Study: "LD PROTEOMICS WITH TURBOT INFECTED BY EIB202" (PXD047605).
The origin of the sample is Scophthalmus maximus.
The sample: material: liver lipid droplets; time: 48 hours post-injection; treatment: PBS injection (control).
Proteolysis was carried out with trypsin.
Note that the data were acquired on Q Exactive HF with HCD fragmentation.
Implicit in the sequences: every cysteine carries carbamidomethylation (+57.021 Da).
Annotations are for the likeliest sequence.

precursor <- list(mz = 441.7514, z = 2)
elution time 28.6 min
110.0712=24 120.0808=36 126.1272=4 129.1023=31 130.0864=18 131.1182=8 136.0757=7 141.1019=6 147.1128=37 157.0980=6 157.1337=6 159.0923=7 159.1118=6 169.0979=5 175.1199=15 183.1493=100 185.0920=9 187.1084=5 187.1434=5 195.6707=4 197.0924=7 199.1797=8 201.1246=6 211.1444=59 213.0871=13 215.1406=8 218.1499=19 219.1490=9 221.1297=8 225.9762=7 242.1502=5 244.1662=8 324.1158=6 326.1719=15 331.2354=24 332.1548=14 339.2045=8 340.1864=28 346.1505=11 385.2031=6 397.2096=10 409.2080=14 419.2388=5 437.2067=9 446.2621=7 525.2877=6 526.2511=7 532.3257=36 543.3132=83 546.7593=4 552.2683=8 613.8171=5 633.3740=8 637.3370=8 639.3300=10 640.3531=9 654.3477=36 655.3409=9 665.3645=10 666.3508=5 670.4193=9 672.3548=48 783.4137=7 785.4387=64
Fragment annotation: 147.1128 y1; 218.1499 y2; 331.2354 y3; 446.2621 y4; 543.3132 y5; 672.3548 y6; 785.4387 y7; 211.1444 b2; 340.1864 b3; 552.2683 b5; 129.1023 y1-H2O; 130.0864 y1-NH3; 201.1246 y2-NH3; 654.3477 y6-H2O; 183.1493 a2; 185.0920 internal-PD-CO; 213.0871 internal-PD; 326.1719 internal-PDL; 397.2096 internal-PDLA
Best match: PLEPDLAK
Estimated confidence: 99%
Monoisotopic mass: 881.4858 Da
Precursor mass error: +2.7 ppm
Bond coverage: 7 of 7
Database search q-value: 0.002
Precursor neutral mass: 881.488 Da